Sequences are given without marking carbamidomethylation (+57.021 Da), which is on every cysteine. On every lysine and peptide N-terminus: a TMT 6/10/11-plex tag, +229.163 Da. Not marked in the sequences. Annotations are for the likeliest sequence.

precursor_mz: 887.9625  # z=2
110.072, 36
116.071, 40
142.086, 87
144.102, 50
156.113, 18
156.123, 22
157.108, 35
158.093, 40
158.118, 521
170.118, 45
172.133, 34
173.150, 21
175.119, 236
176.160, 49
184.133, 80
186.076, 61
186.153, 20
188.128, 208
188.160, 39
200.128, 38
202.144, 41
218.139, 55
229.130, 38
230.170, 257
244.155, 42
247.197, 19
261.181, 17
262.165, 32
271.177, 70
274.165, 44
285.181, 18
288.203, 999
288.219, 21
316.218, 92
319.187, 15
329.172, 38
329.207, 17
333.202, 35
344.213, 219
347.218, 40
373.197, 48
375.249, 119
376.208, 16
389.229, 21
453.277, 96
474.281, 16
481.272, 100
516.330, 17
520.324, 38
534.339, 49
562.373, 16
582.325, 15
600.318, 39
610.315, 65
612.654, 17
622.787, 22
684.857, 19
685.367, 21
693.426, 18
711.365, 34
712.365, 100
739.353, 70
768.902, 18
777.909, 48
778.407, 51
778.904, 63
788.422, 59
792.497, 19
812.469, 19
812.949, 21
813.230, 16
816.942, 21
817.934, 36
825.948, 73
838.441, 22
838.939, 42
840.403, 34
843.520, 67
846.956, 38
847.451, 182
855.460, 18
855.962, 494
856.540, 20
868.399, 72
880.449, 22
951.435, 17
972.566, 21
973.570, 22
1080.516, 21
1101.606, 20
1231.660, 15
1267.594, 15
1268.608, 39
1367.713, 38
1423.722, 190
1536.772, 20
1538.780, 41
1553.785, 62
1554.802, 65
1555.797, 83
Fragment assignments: 175.119 = y1 | 288.203 = y2 | 344.213 = b1 | 481.272 = b2 | 610.315 = b3 | 739.353 = b4 | 868.399 = b5 | 157.108 = y1-H2O | 158.093 = y1-NH3 | 271.177 = y2-NH3 | 843.520 = y5-CH4SO | 972.566 = y6-CH4SO | 1101.606 = y7-CH4SO | 1367.713 = y9-CH4SO | 951.435 = b6-CH4SO | 1423.722 = b8-CH4SO | 316.218 = a1 | 453.277 = a2 | 582.325 = a3 | 711.365 = a4 | 840.403 = a5 | 855.962 = p-CH4SO++ | 110.072 = Imm-H | 230.170 = tag ion | 973.570 = y6-CH4SO 13C
Plausible peptides: {"NHEEEM(+15.99)KDLR": "99%"}
Theoretical neutral mass: 1773.9085 Da | Precursor error: +1.1 ppm | Bonds covered: 7 of 9 | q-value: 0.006 | Source protein: Keratin, type I cytoskeletal 10 (KRT10, P13645) | Residues: 286-295 | Protein's organism: Homo sapiens | Residues the ladder does not order: M6-D8

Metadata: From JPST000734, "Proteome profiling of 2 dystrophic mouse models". The sample was taken from Mus musculus. Conditions of this sample: strain: C57BL/6 background; material: tibialis anterior muscle; health: mixed: healthy and Duchenne muscular dystrophy models; time: 16 weeks of age; multiplexed genotypes: wild type, mdx, mdx52 (3 mice each); fraction: IEF fraction 69. Peptides were generated by digestion with trypsin. Which instrument and fragmentation? Q Exactive and HCD.